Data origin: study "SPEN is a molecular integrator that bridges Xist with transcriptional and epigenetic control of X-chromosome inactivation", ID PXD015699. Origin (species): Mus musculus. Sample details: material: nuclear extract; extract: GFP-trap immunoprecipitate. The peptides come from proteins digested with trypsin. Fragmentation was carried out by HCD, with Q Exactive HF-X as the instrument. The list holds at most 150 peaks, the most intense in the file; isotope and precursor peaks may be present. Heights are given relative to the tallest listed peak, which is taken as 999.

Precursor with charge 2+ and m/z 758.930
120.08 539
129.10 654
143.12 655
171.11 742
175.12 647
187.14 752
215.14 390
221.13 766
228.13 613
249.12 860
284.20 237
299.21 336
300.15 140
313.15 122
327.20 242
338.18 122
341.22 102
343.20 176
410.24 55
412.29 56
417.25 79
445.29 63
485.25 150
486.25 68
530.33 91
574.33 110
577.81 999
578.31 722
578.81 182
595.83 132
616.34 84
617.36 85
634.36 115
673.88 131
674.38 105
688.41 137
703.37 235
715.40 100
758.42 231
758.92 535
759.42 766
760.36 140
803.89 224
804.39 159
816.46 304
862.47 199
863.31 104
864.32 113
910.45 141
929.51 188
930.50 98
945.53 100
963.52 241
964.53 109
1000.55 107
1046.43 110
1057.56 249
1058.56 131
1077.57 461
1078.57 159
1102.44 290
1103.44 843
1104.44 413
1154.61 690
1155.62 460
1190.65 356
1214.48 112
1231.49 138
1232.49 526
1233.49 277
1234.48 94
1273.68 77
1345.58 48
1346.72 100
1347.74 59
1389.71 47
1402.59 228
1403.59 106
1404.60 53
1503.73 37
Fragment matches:
m/z 175.12: y1
m/z 445.29: y4
m/z 574.33: y5
m/z 703.37: y6
m/z 816.46: y7
m/z 963.52: y8
m/z 1077.57: y9
m/z 1190.65: y10
m/z 595.83: y10 2+
m/z 673.88: y12 2+
m/z 171.11: b2
m/z 228.13: b3
m/z 327.20: b4
m/z 143.12: a2
m/z 299.21: a4
m/z 120.08: F immonium
m/z 674.38: y12 2+ M+1
m/z 964.53: y8 M+1
m/z 1078.57: y9 M+1
Proposed sequence: AVGVLNFLEEAAKR [0.99]
Mods: none
Molecular formula: C68H113N19O20
Calculated monoisotopic mass: 1515.8409 Da
Explained intensity: 29%
Bond coverage: 10 of 13
Species: Mus musculus
Order not shown by the fragments: A1-V2, A11-K13
Likely co-fragmented peptide: TFLPGAGNEVLELR (2+), giving b2 249.12, y3 417.25, y4 530.33, y8 929.51, y9 1000.55, y10 1057.56, y11 1154.61